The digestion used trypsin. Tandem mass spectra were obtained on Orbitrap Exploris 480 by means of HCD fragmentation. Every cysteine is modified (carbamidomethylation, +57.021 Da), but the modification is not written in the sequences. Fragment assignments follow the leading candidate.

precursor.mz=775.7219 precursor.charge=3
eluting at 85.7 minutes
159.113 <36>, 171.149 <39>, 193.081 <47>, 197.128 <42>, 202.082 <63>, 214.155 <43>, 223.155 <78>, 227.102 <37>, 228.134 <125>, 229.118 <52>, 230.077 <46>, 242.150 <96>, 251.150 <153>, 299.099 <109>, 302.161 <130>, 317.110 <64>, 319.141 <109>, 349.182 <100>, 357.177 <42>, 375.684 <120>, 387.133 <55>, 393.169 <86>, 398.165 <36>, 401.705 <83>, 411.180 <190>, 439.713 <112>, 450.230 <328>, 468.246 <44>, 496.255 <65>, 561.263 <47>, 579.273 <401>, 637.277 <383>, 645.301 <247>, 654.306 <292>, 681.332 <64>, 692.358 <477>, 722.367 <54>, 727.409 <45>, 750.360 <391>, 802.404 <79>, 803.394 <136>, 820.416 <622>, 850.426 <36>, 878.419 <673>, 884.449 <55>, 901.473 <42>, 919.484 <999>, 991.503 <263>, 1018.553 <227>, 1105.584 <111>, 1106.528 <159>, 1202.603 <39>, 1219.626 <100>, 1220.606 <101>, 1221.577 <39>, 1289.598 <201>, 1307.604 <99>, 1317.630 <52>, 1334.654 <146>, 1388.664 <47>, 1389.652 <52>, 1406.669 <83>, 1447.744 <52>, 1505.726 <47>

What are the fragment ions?
  193.081 y2 +SS
  349.182 y3 +R
  450.230 y4 +T
  579.273 y5 +E
  692.358 y6 +L
  820.416 y7 +Q
  919.484 y8 +V
  1018.553 y9 +V
  1105.584 y10 +S
  1219.626 y11 +N
  1334.654 y12 +D
  1447.744 y13 +I
  251.150 b2 +HL
  411.180 b3 +C
  637.277 b5 +PE
  319.141 b5++
  750.360 b6 +L
  375.684 b6++
  878.419 b7 +Q
  439.713 b7++
  991.503 b8 +I
  496.255 b8++
  1106.528 b9 +D
  1307.604 b11 +NS
  654.306 b11++
  1406.669 b12 +V
  561.263 y5-H2O
  802.404 y7-H2O
  803.394 y7-NH3
  401.705 y7-H2O++
  901.473 y8-H2O
  1202.603 y11-NH3
  1317.630 y12-NH3
  393.169 b3-H2O
  1289.598 b11-H2O
  645.301 b11-H2O++
  1388.664 b12-H2O
  1389.652 b12-NH3
  223.155 a2
  722.367 a6
  850.426 a7
  202.082 int(NS)
  214.155 int(LQ-CO)
  227.102 int(PE)
  228.134 int(VQ)
  229.118 int(ID)
  230.077 int(DN)
  242.150 int(LQ)
  299.099 int(DNS-H2O)
  317.110 int(DNS)
  357.177 int(QID)
  387.133 int(CPE)
  468.246 int(PELQ)

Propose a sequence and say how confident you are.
{"HLCPELQIDNSVVQLETRSS": "99%"}

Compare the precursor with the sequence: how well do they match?
Calculated m/z: 775.7216; error: +0.3 ppm.